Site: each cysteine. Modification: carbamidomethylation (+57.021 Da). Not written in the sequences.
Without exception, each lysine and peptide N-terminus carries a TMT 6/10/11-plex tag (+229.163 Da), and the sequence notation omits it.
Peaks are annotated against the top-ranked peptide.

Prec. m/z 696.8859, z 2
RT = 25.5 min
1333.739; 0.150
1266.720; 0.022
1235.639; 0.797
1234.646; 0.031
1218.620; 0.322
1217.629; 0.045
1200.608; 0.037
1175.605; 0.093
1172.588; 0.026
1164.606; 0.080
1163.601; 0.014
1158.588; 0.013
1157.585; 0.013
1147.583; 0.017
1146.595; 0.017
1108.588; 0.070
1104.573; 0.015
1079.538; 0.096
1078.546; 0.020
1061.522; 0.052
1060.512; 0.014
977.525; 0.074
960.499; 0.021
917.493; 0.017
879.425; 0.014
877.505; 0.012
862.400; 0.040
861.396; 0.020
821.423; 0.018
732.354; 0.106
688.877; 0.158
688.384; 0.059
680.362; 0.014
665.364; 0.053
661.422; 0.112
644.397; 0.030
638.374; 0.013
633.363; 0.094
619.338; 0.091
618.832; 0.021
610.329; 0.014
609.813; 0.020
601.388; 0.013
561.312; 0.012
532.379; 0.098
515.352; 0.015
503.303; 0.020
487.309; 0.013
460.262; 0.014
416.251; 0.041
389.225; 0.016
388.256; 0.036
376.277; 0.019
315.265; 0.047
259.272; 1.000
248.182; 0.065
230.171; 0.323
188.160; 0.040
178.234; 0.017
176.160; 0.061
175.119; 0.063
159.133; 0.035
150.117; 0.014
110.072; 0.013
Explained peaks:
175.12 y1
230.17 cleaved tag
388.26 a1
416.25 b1
515.35 y2-NH3
532.38 y2
644.40 y3-NH3
661.42 y3
732.35 b5
861.40 b6
960.50 y7-NH3
977.53 y7
Best candidate: WGGSDEKR
Conf.: 90%
Mods: only the fixed ones | Explained intensity: 19% | Backbone bonds with an ion: 4 of 7 | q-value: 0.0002 | Protein's organism: Bacillus subtilis | Order not shown by the fragments: G2-D5

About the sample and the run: Species: Bacillus subtilis PY79. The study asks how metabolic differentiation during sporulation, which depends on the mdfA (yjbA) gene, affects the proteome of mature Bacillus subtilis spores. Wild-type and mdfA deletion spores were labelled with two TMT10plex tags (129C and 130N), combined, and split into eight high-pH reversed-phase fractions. Sample details: strain: PY79; material: mature spores; extract: high pH reversed-phase peptide fraction; fraction: 4. Enzyme: trypsin. The instrument was Orbitrap Fusion.